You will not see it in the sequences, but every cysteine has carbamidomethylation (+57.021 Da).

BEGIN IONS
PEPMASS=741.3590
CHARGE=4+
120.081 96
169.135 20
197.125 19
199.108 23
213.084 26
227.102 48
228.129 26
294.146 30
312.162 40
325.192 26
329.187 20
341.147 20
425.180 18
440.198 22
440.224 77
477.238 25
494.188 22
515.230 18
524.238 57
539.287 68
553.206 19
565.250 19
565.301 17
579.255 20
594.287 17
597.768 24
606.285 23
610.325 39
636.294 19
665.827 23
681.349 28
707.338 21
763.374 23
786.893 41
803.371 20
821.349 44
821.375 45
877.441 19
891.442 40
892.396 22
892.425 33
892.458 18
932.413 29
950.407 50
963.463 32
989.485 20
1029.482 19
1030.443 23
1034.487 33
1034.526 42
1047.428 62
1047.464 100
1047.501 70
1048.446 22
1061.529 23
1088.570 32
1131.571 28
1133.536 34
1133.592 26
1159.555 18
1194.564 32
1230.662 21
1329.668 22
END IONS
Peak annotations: {"477.238": "y4+", "606.285": "y5+ +E", "707.338": "y6+ +T", "821.375": "y7+ +N", "950.407": "y8+ +E", "1047.464": "y9+ +P", "524.238": "y9++", "597.768": "y10++ +F", "213.084": "b2+ +DP", "312.162": "b3+ +V", "440.224": "b4+ +Q", "539.287": "b5+ +V", "610.325": "b6+ +A", "681.349": "b7+ +A", "665.827": "b14++", "786.893": "b16++ +IE", "803.371": "y7-H2O+", "932.413": "y8-H2O+", "1030.443": "y9-NH3+", "515.230": "y9-H2O++", "294.146": "b3-H2O+", "963.463": "b10-NH3+", "579.255": "b12-NH3++", "325.192": "internal-PVQ", "341.147": "internal-PEN", "120.081": "Imm-F"}
Top hit: DPVQVAAPSDHGVGIEPVFPENTENSEK - highly likely
Mods: none; Chemical formula: C128H196N34O47; Matched intensity: 50%; Bond coverage: 15 of 27; Protein's organism: Homo sapiens; Measured neutral mass: 2961.407 Da; Stretches of unproven order: D1-P2, P8-G14, I15-E16, P17-V18, N25-K28

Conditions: The sample comes from Homo sapiens. Sample details: material: induced pluripotent stem cells; strain: 32R1-P32. The proteins underwent trypsin digestion. Measured on TripleTOF 5600.